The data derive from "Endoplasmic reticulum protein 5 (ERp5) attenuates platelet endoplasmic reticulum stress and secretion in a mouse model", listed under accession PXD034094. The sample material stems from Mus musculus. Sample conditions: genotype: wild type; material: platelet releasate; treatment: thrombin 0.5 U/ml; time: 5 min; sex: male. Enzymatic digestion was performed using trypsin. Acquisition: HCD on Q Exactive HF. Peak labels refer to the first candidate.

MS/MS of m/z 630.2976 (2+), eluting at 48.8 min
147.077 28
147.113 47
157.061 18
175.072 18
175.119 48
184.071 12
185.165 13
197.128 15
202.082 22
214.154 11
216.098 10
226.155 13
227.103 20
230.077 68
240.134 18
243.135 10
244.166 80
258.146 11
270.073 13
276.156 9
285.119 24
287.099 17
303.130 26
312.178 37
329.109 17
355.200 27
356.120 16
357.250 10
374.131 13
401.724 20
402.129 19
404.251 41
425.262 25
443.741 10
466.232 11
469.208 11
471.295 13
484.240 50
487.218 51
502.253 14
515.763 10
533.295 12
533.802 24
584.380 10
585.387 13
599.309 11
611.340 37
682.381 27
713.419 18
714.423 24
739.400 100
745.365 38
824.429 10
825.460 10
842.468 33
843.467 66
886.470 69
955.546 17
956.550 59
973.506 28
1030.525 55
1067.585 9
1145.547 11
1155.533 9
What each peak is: 175.119 y1 +R, 312.178 y2 +H, 425.262 y3 +L, 611.340 y4 +W, 682.381 y5 +A, 739.400 y6 +G, 886.470 y7 +F, 443.741 y7^2+, 973.506 y8 +S, 1030.525 y9 +G, 515.763 y9^2+, 1145.547 y10 +D, 230.077 b2 +ND, 287.099 b3 +G, 374.131 b4 +S, 270.073 b3-NH3, 356.120 b4-H2O, 202.082 a2
Proposed peptide: NDGSFGAWLHR (confidence 0.99)
Modified residues: none | Matched intensity: 37% | Source protein: Complement C4-B (C4b, P01029) | Residues: 1058-1068